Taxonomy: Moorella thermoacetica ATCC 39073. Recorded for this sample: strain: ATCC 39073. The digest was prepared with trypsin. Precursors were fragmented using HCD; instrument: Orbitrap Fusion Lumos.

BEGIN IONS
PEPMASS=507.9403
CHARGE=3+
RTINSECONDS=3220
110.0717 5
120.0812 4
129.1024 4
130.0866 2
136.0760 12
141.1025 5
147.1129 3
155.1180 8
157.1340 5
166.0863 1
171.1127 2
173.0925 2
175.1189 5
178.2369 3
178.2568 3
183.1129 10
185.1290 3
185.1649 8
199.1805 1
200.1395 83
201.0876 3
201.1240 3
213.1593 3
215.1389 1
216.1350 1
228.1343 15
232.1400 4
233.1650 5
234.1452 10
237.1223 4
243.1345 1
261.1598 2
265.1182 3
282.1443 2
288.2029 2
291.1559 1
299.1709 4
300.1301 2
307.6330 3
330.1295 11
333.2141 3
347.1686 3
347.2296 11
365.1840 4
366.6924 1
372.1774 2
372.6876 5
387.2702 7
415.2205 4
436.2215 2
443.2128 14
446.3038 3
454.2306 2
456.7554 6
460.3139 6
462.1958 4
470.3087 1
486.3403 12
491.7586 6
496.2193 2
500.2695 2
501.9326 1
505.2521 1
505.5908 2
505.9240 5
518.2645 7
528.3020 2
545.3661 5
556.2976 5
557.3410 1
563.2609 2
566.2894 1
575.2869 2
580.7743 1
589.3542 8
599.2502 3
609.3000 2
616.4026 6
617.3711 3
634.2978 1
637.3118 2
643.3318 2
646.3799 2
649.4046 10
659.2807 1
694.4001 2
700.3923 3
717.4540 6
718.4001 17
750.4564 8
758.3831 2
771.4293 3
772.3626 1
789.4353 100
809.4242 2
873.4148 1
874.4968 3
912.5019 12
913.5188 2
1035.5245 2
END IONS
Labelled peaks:
immonium Y 136.0760
y4 486.3403
y5 649.4046
y6 750.4564
y3 387.2702
immonium H 110.0717
y1 175.1189
b4 496.2193
b5 609.3000
y2 288.2029
y7 913.5188
b6 772.3626
p-18(3+) 501.9326
b7 873.4148
Peptide: HKDDIYTYVVLR 90%
Intensity explained: 12%; Bond coverage: 8 of 11; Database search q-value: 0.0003; Precursor neutral mass: 1520.799 Da; Residues the ladder does not order: H1-D4
Likely co-fragmented peptide: NIAEEIISK [z=2] - y1 147.1129, b2 228.1343, y2 234.1452, b3 299.1709, y3 347.2296, y4 460.3139, y5 589.3542, y6 718.4001, y7 789.4353